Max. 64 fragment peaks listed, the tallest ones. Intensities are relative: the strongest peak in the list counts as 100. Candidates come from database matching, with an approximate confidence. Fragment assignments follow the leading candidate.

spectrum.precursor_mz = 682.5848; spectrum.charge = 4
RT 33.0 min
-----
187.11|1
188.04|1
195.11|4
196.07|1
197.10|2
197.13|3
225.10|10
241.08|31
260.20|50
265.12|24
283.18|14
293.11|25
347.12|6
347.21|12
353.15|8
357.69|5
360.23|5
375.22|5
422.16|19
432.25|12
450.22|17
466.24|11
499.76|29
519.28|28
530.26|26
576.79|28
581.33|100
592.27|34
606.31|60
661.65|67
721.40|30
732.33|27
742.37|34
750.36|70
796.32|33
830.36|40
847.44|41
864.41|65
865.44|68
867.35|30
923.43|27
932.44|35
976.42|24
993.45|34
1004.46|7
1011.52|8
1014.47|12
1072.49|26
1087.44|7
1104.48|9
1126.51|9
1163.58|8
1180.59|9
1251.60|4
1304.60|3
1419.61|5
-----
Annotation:
mz,ion
197.10,int SH-CO
225.10,int SH
260.20,y2
347.12,int SSGD
353.15,int SHQ
375.22,y3
432.25,y4
466.24,int LSHQ
519.28,y5
606.31,y6
721.40,b7
750.36,y8
847.44,b9-H2O
864.41,y9
865.44,b9
923.43,y18-NH3^2+
976.42,y10-NH3
993.45,y10
1104.48,y11-NH3
1163.58,b12
1304.60,y13-NH3
Best match: AALSHQLGSPSNKDSLQENGSSSGDLK
Conf.: probable
Other contenders: none in contention
Mods: none | Mass error: -0.2 ppm | Explained intensity: 44% | Bonds covered: 11 of 26 | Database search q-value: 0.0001 | From protein: Sal-like protein 4 (Sall4, Q8BX22) | Location: 114-140 | Measured neutral mass: 2726.310 Da | Order not shown by the fragments: A1-L7, G8-S9, P10-N12, K13-Q17, G20-S21, L26-K27

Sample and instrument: Species of origin: Mus musculus. Protein cleavage by trypsin. The instrument was Q Exactive HF-X, and the fragmentation method was HCD.